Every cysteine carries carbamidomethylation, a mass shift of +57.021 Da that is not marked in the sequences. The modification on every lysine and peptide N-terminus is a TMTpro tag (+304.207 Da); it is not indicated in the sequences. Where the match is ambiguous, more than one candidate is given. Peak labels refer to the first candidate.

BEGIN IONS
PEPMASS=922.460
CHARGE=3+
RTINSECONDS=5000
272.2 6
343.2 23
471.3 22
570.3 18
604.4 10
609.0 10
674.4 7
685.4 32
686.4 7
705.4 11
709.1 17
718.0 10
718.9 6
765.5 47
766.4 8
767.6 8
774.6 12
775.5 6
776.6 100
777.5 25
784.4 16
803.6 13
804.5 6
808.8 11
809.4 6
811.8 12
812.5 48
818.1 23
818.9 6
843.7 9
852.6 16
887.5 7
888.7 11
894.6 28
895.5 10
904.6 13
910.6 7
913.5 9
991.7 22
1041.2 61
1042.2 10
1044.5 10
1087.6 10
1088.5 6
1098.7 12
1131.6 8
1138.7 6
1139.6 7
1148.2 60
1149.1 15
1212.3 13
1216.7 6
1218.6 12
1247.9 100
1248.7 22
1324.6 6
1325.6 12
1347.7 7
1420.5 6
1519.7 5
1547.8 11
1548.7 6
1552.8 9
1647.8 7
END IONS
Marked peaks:
ion	m/z
y(2) +PR	272.2
y(3) +A	343.2
y(4) +Q	471.3
y(5) +V	570.3
y(6) +D	685.4
y(7) +V	784.4
y(8) +E	913.5
y(9) +M	1044.5
y(10) +S	1131.6
y(11) +S	1218.6
b(3) +AEV	604.4
b(4) +T	705.4
b(5) +A	776.6
b(8) +PDV	1087.6
b(9) +E	1216.7
b(9)(2+)	609.0
b(10) +M	1347.7
b(10)(2+)	674.4
b(11)(2+) +S	718.0
b(12) +L	1547.8
b(12)(2+)	774.6
b(13)(2+) +S	818.1
b(16)(2+) +SME	991.7
b(17)(2+) +V	1041.2
b(18)(2+) +D	1098.7
b(19)(2+) +V	1148.2
b(20)(2+) +Q	1212.3
b(21)(2+) +A	1247.9
b(11)-H2O(2+)	709.1
b(12)-H2O(2+)	765.5
b(14)-H2O(2+)	852.6
y(6) 13C	686.4
b(5) 13C	777.5
b(8) 13C	1088.5
b(12) 13C	1548.7
First choice: AEVTAPDVEMSLSSMEVDVQAPR
ID confidence: 0.99
Competing matches: n/a
Modifications: only the fixed ones
Elemental formula: C110[13C]7H194N28[15N]2O42S2
Calculated mass: 2764.3584 Da
Intensity explained: 70%
Cleavages seen: 17 of 22
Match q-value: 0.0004
Protein's organism: Homo sapiens
Neutral mass: 2764.358 Da

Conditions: The sample analysed here came from Homo sapiens. The sample: material: retina (macular punch inferior to fovea); mixed in multiplex: post-mortem interval 12 h and 18 h, 7 donors; fraction: high pH fraction 20% acetonitrile. The protease used was trypsin. Fragmentation by CID; spectra measured on Orbitrap Eclipse. Fragment tolerance: 0.5 m/z.